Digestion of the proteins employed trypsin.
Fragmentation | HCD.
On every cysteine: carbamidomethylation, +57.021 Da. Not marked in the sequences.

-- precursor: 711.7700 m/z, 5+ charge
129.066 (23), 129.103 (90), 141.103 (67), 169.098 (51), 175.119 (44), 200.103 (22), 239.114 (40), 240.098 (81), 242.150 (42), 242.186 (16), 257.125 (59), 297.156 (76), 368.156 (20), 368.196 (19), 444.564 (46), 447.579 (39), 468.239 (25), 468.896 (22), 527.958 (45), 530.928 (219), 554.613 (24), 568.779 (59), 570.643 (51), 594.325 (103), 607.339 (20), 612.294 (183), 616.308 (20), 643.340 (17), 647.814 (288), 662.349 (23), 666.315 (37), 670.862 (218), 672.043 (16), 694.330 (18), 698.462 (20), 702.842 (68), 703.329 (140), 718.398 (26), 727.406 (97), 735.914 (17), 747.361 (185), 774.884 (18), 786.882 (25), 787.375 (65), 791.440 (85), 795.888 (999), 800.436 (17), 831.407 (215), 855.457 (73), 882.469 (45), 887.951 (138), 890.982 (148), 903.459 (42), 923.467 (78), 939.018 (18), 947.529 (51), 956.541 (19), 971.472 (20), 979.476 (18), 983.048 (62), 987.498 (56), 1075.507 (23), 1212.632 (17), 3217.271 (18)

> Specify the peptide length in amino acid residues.
Residues: 32.

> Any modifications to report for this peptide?
None.

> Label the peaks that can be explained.
y1 (175.119) | y8^2 (468.239) | y10^2 (568.779) | y11^2 (612.294) | y12^2 (647.814) | y14^2 (747.361) | y15^2 (795.888) | y15^3 (530.928) | y16^2 (831.407) | y16^3 (554.613) | y17^2 (887.951) | y18^2 (923.467) | y19^2 (987.498) | b2 (242.186) | b6 (698.462) | b8 (956.541) | b11^2 (670.862) | b11^3 (447.579) | b12^2 (727.406) | b13^2 (791.440) | b13^3 (527.958) | b14^2 (855.457) | b14^3 (570.643) | b15^2 (890.982) | b15^3 (594.325) | b16^2 (947.529) | b17^2 (983.048) | y5-NH3 (643.340) | y13-H2O^2 (702.842) | y13-NH3^2 (703.329) | y15-H2O^2 (786.882) | y15-NH3^2 (787.375) | b11-NH3^2 (662.349) | b12-H2O^2 (718.398) | b15-NH3^2 (882.469) | b16-NH3^2 (939.018) | internal-AP-CO (141.103) | internal-AP (169.098) | internal-QA (200.103) | internal-QL (242.150) | internal-QQ (257.125) | internal-PAQ (297.156) | internal-APAQ (368.196)

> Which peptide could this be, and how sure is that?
{"LKQKISEEQQQLQQALAPAQASSNSSTPTRMR": 0.90}

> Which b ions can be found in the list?
b2, b6, b8, b11, b12, b13, b14, b15, b16 and b17.

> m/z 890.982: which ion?
For m/z 890.982, the assignment is b15^2: the first 15 residues (LKQKISEEQQQLQQA), charge 2+.

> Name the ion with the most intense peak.
Ion: y15^2. m/z: 795.888. Corresponds to the last 15 residues (PAQASSNSSTPTRMR), charge 2+.

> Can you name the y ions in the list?
y1, y8, y10, y11, y12, y14, y15, y16, y17, y18 and y19.